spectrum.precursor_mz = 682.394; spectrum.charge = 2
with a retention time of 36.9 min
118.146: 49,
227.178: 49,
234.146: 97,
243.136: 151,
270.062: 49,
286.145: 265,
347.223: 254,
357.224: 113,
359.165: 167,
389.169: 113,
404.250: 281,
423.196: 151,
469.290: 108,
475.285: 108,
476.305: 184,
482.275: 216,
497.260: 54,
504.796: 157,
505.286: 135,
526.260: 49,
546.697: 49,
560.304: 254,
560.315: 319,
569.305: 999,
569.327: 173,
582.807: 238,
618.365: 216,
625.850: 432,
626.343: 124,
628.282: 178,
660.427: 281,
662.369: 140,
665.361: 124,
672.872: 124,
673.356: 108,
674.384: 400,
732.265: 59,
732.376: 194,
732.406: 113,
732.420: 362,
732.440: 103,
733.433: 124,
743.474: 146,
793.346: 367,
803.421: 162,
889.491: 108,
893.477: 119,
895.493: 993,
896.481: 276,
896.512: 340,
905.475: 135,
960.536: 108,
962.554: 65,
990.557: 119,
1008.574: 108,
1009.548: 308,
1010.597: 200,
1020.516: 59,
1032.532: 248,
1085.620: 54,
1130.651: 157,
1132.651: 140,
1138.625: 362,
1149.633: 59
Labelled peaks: b2 = 227.178; y2 = 234.146; y3 = 347.223; y4 = 404.250; y5 = 475.285; y9++ = 504.796; y10-H2O++ = 560.304; y10++ = 569.305; y11++ = 625.850; y7 = 732.420; b7 = 889.491; y8 = 895.493; b8 = 960.536; y9-H2O = 990.557; y9 = 1008.574; b10 = 1130.651
Sequence: LIELYKEAGISK (very strong)
Modified residues: none
Chemical formula: C63H106N14O19
Bonds covered: 9 of 11
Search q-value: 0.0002
Species: Bos taurus
Measured neutral mass: 1362.773 Da

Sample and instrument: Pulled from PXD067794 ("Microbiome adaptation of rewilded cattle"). The sample was sourced from Bos taurus. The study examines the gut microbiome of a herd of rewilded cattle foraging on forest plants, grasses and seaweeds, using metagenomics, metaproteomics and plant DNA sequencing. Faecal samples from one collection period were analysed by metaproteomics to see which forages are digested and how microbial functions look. Experimental condition: material: feces; setting: rewilded free-ranging herd, forest and coastal foraging; extract: microbial cell protein, in-gel tryptic digest. The protease used was trypsin. Instrument used: timsTOF Pro.